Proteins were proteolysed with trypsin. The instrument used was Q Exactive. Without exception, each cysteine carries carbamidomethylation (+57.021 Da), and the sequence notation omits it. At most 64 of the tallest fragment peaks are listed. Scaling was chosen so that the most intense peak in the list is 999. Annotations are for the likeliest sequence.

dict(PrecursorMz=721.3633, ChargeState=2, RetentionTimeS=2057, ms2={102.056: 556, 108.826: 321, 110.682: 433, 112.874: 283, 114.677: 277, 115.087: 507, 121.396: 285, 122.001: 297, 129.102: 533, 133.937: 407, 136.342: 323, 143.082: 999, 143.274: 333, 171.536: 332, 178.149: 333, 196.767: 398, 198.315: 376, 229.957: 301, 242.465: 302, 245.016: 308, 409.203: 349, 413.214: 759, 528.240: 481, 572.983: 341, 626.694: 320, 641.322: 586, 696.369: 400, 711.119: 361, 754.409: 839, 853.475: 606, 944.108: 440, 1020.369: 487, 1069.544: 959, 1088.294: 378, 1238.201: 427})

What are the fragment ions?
{"y3 +HEK": 413.21, "y4 +D": 528.24, "y5 +L": 641.32, "y6 +L": 754.41, "y7 +V": 853.48, "y9 +SE": 1069.54, "b2 +AA": 143.08, "y1-H2O": 129.10, "a2": 115.09, "immonium E": 102.06}

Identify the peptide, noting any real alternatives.
AAETSEVLLDHEK
Certainty: very high, 99%

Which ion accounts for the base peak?
m/z 143.082 is labelled b2, which refers to the first 2 residues (AA), charge 1+.

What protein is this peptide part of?
Arginine--tRNA ligase, cytoplasmic (rars1, A0A8C4GW49), residues 588 to 600.

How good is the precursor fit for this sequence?
Compared with the calculated m/z (721.3621), the error amounts to +1.7 ppm.